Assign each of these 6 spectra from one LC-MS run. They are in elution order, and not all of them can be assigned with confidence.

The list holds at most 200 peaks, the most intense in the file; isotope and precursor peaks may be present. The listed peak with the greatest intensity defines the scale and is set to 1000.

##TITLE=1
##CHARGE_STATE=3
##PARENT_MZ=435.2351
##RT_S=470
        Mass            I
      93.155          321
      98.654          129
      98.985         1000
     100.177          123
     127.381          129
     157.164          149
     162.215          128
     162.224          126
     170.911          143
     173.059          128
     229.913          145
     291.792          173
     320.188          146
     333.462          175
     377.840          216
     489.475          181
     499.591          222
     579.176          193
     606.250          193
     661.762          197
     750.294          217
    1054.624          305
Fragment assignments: none made
Likeliest peptide: no confident match

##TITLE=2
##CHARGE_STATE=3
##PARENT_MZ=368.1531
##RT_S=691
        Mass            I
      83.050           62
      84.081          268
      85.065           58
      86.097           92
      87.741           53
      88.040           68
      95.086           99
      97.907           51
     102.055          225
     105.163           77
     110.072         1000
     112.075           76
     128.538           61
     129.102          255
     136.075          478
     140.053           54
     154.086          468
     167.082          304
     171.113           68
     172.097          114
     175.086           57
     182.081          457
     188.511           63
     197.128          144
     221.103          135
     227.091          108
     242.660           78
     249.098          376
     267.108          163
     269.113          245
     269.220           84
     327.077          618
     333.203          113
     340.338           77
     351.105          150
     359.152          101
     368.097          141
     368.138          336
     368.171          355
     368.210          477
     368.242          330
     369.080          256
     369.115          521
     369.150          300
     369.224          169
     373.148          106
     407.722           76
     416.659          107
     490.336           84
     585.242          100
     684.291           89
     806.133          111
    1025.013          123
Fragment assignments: none made
Likeliest peptide: not identified

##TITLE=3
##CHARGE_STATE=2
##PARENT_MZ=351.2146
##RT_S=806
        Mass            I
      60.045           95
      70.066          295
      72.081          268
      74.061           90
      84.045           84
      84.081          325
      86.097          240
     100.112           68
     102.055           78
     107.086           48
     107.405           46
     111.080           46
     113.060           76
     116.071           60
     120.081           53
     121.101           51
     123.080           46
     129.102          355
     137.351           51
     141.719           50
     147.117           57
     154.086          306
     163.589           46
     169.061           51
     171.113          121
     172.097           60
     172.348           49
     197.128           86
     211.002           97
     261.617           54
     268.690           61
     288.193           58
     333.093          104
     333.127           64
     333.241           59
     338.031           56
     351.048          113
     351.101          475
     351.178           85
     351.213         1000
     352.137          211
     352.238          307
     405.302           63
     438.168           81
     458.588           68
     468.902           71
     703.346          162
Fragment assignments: none made
Likeliest peptide: no reliable match

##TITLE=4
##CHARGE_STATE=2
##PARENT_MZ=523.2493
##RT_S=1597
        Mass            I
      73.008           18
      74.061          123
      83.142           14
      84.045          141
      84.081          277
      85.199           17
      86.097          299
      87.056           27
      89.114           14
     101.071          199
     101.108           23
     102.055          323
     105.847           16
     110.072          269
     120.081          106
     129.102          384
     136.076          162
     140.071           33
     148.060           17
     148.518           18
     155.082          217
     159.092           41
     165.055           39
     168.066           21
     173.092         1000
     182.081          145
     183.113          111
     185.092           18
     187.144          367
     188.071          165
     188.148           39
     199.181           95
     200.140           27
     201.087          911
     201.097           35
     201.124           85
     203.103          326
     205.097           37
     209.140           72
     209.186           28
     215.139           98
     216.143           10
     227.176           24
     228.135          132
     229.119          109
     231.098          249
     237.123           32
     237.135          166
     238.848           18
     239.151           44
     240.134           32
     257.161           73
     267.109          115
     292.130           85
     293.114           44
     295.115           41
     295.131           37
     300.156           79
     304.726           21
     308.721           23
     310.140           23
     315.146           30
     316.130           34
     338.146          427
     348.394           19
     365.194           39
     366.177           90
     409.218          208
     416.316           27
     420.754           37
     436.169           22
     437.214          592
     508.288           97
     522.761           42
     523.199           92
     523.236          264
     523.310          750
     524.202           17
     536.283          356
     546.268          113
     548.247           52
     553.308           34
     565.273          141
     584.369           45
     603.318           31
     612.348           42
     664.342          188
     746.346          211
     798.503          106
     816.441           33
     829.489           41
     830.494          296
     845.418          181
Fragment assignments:
182.081	y1 +Y
310.140	y2 +Q
546.268	y4 +HV
746.346	y6 +AE
845.418	y7 +V
201.087	b2 +AE
300.156	b3 +V
292.130	y2-H2O
293.114	y2-NH3
173.092	a2
338.146	int(AEH)
365.194	int(HVQ)
366.177	int(EHV)
437.214	int(VAEH)
84.045	immonium E-H2O
101.071	immonium Q
102.055	immonium E
110.072	immonium H
136.076	immonium Y
Likeliest peptide: AEVAEHVQY - medium

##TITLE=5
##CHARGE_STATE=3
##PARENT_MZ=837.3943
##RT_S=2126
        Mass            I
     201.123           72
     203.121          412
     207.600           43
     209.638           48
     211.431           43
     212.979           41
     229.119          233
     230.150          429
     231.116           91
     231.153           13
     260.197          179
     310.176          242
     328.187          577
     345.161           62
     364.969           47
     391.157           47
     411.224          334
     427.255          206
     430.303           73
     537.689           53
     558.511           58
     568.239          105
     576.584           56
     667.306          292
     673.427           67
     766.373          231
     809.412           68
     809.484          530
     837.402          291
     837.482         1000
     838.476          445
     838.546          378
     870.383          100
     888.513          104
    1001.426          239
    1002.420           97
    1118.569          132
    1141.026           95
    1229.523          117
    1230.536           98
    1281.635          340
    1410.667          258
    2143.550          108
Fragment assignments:
260.197	y2 +LK
430.303	y4 +AV
673.427	y6 +DK
888.513	y8 +SQ
1118.569	y10 +DD
1281.635	y11 +Y
1410.667	y12 +E
231.116	b2 +MV
345.161	b3 +N
1001.426	b9
203.121	a2
Likeliest peptide: MVNNGHSFNVEYDDSQDKAVLK - fairly high
Share of listed intensity explained: 23%

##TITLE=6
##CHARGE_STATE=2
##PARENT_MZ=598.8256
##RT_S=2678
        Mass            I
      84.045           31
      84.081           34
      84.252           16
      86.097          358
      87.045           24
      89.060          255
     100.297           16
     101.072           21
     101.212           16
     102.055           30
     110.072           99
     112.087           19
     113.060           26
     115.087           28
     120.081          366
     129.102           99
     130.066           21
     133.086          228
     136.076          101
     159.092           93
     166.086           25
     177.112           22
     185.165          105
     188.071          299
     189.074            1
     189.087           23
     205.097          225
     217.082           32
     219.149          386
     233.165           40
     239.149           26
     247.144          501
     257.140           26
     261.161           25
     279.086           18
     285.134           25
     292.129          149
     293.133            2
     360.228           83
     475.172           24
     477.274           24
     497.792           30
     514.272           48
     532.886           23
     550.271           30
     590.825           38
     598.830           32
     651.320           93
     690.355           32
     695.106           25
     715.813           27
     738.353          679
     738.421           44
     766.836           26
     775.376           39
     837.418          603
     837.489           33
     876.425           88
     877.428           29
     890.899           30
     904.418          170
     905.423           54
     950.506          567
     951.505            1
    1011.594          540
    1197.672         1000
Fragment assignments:
166.086	y1 +F
550.271	y5
651.320	y6 +T
738.353	y7 +S
837.418	y8 +V
950.506	y9 +I
247.144	b2 +VF
360.228	b3 +I
219.149	a2
189.087	int(ST)
233.165	int(FI-CO)
261.161	int(FI)
86.097	immonium L/I
112.087	immonium R-NH3
120.081	immonium F
951.505	y9 13C
Likeliest peptide: VFIVSTGRGNF - high
Share of listed intensity explained: 46%

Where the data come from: Material from Homo sapiens was analysed. Sample details: material: ovarian tumor tissue; clinical group: high-grade serous ovarian carcinoma; extract: MHC class I immunoprecipitated peptides (W6/32). Undigested sample; no protease applied. Analysis was carried out on Q Exactive HF.